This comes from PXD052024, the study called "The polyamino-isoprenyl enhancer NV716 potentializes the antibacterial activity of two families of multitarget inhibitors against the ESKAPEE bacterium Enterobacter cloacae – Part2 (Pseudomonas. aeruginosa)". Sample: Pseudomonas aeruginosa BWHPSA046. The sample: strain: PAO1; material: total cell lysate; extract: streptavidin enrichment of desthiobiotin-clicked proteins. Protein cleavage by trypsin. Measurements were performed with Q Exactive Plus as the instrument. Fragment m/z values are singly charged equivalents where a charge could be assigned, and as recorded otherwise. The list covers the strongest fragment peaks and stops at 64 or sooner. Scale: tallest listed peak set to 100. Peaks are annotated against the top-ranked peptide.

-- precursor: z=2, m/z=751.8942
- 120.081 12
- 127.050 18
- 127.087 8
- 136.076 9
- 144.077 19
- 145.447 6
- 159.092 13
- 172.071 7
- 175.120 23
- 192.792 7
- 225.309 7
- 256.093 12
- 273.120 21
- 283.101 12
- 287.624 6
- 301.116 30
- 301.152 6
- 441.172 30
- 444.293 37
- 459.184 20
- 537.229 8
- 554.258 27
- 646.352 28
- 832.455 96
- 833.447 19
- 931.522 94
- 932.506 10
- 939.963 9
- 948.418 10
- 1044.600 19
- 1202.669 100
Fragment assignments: 144.077 a1, 172.071 b1, 175.120 y1, 273.120 a2, 283.101 b2-18, 301.116 b2, 441.172 b4-18, 444.293 y4, 459.184 b4, 554.258 b5-18, 646.352 y6, 832.455 y8, 931.522 y9, 1044.600 y10, 1202.669 y12
Proposed sequence: (cam)-NEGTIVSVSDGIVR
Posterior probability: 70%
Runners-up: NE(cam)GTIVSVSDGIVR, 15%
The fragments leave the site open.
From protein: ATP synthase subunit alpha (atpA, Q9HT18)
Residues: 28-41